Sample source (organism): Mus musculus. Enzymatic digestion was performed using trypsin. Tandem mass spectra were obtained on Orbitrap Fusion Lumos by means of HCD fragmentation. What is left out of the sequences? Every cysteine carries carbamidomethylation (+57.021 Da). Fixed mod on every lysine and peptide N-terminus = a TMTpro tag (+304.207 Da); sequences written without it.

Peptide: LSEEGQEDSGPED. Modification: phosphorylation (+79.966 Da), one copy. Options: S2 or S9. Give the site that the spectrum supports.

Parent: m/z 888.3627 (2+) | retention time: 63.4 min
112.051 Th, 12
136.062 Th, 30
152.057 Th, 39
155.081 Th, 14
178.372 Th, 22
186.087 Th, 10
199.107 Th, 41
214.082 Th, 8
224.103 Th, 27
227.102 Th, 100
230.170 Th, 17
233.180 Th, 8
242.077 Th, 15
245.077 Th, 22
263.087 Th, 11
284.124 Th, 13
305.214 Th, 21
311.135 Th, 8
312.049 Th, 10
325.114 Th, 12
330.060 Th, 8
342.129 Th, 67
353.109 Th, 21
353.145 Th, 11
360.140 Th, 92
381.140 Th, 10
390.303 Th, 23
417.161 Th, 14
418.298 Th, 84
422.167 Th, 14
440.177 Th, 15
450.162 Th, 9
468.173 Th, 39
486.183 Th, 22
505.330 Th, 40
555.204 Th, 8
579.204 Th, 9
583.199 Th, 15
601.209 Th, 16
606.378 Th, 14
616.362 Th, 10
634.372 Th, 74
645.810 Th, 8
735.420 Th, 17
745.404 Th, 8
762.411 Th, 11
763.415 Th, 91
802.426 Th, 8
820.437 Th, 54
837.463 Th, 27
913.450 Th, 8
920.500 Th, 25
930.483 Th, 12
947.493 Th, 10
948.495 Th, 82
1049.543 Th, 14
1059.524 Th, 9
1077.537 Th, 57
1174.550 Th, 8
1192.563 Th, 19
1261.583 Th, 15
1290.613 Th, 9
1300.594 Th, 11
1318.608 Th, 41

The evidence from b3+ at 634.372, b4+ at 763.415 and b6+ at 948.495 fits S9 and not S2. It sits on S9: LSEEGQEDS(+79.97)GPED.

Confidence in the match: high
Assignments: 263.087 [y2+ +ED] | 360.140 [y3+ +P] | 417.161 [y4+ +G] | 418.298 [b1+ +L] | 505.330 [b2+ +S] | 634.372 [b3+ +E] | 763.415 [b4+ +E] | 820.437 [b5+ +G] | 948.495 [b6+ +Q] | 1077.537 [b7+ +E] | 1192.563 [b8+ +D] | 245.077 [y2-H2O+] | 342.129 [y3-H2O+] | 486.183 [y5-H3PO4+] | 601.209 [y6-H3PO4+] | 616.362 [b3-H2O+] | 745.404 [b4-H2O+] | 802.426 [b5-H2O+] | 930.483 [b6-H2O+] | 1059.524 [b7-H2O+] | 1174.550 [b8-H2O+] | 1261.583 [b9-H3PO4+] | 1318.608 [b10-H3PO4+] | 390.303 [a1+] | 606.378 [a3+] | 735.420 [a4+] | 920.500 [a6+] | 1049.543 [a7+] | 155.081 [internal GP] | 186.087 [internal GQ] | 199.107 [internal PE-CO] | 227.102 [internal PE] | 284.124 [internal GPE] | 305.214 [cleaved tag]